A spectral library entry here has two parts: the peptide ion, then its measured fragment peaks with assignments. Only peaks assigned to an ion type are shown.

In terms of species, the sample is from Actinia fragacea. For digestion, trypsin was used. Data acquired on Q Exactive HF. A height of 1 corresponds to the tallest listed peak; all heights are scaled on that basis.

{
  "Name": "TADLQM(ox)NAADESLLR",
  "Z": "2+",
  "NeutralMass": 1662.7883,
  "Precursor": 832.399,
  "masses": [175.12,201.12,229.12,242.15,288.12,488.32,617.36,623.29,632.29,732.38,803.42,874.46,988.50,1071.53,1135.54,1246.56,1263.59],
  "heights": [0.352,0.177,0.183,0.170,0.986,0.263,0.359,0.286,0.197,0.413,0.718,0.504,0.564,0.443,1.000,0.236,0.318],
  "label": ["y1","SL internal","DL internal","LQ internal","b3","y4","y5","y11-H2O^2+","y11^2+","y6","y7","y8","y9","y10-CH4SO","y10","y11-NH3","y11"]
}
Probability: 0.99

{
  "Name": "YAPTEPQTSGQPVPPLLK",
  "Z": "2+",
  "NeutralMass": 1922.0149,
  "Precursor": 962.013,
  "masses": [129.10,136.08,147.11,260.20,310.14,328.15,332.16,373.28,504.32,544.24,562.25,567.38,681.39,681.89,763.50,844.96,845.46,1035.62,1136.67,1361.77,1362.78],
  "heights": [0.135,0.133,0.224,0.233,0.457,0.352,0.160,0.533,0.233,0.166,0.142,1.000,0.202,0.263,0.298,0.146,0.172,0.129,0.140,0.685,0.707],
  "label": ["y1-H2O","imm(Y)","y1","y2","PTE-H2O internal","PTE internal","b3","y3","PVPPL internal","b5-H2O","b5","y5","y13^2+","y13^2+ 13C","y7","y16^2+","y16^2+ 13C","y10","y11","y13","y13 13C"]
}
Probability: 0.99

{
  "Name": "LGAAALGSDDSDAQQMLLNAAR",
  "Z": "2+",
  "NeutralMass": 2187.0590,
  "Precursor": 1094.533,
  "masses": [171.11,175.12,185.13,200.10,214.12,242.15,246.15,256.16,271.14,285.19,299.17,313.19,317.19,356.23,384.22,431.23,469.31,479.30,497.31,544.32,657.40,788.44,871.41,899.47,916.50,1044.56,1073.47,1086.03,1115.60,1230.62,1317.65,1432.68,1547.70,1617.71,1634.74,1691.76,1787.83,1804.83,1875.86],
  "heights": [0.075,0.123,0.055,0.123,0.042,0.236,0.121,0.040,0.423,0.135,0.034,0.359,0.189,0.334,0.619,0.399,0.144,0.055,0.095,0.312,0.324,0.227,0.037,0.063,0.311,0.187,0.036,0.047,0.276,0.127,0.193,0.219,0.243,0.046,0.311,1.000,0.050,0.284,0.088],
  "label": ["b2","y1","AL internal","AQ internal","AAA internal","b3","y2","AAL internal","GAAA internal","a4","LNA internal","b4","y3","a5","b5","y4","a6","b6-H2O","b6","y5","y6","y7","b10","y8-NH3","y8","y9","b12","parent-NH3^2+","y10","y11","y12","y13","y14","y15-NH3","y15","y16","y17-NH3","y17","y18"]
}
Probability: 0.99

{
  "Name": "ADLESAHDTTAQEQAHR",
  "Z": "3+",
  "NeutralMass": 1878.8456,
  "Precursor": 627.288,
  "masses": [101.07,102.05,110.07,159.08,175.12,187.07,300.15,312.18,383.21,511.27,640.31,647.30,647.80,726.33,768.37,781.85,782.34,790.85,839.41,847.39,904.90,1156.53],
  "heights": [0.566,0.322,0.910,0.579,1.000,0.552,0.269,0.395,0.327,0.629,0.823,0.468,0.499,0.597,0.663,0.259,0.298,0.465,0.400,0.447,0.220,0.503],
  "label": ["imm(Q)","imm(E)","imm(H)","a2","y1","b2","b3","y2","y3","y4","y5","y11^2+","y11^2+ 13C","y13^2+","y6","y14-H2O^2+","y14-NH3^2+","y14^2+","y7","y15^2+","y16^2+","y10"]
}
Probability: 0.99